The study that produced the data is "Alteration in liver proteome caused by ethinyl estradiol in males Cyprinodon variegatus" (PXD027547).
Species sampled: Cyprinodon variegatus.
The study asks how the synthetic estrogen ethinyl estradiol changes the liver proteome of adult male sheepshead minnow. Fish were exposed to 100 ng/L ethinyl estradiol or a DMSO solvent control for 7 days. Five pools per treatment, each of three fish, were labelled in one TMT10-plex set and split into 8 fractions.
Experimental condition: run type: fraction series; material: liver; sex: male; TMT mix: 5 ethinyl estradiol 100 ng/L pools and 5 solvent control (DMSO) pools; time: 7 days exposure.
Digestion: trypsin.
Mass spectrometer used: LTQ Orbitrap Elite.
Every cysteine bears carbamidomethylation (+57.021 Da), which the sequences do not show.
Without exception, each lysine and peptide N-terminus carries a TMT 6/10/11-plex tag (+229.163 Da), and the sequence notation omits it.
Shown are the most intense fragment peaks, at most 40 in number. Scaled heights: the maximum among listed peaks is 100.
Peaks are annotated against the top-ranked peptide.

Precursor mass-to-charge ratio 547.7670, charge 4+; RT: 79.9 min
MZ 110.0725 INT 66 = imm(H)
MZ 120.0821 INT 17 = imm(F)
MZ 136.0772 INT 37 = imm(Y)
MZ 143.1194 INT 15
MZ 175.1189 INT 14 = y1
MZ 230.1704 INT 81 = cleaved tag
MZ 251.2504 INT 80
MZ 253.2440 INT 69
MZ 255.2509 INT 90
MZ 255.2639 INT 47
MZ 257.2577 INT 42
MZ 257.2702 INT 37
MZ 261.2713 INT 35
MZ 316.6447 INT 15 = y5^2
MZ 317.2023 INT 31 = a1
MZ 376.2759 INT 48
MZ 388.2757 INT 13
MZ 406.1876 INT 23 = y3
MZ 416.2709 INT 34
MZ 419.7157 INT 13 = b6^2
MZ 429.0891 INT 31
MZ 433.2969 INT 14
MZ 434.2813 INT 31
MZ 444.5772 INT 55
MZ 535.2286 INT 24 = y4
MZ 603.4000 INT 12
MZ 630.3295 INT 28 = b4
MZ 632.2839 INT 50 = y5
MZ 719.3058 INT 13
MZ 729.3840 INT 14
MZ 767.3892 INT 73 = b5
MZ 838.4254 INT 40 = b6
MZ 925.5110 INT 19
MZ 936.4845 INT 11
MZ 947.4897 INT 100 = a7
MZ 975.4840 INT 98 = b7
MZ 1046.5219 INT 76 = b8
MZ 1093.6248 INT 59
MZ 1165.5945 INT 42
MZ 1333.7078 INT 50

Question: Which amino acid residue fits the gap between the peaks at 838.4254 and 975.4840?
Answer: The gap equals 137.0586 and corresponds to histidine (H), which has a residue mass of 137.0589.

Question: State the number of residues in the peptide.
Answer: 17 residues in total.

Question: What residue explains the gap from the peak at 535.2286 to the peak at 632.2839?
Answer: The two peaks differ by 97.0553; this matches proline (P), residue mass 97.0528.

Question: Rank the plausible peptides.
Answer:
* N(+0.98)GVEHAHAFIYSPEACR 95%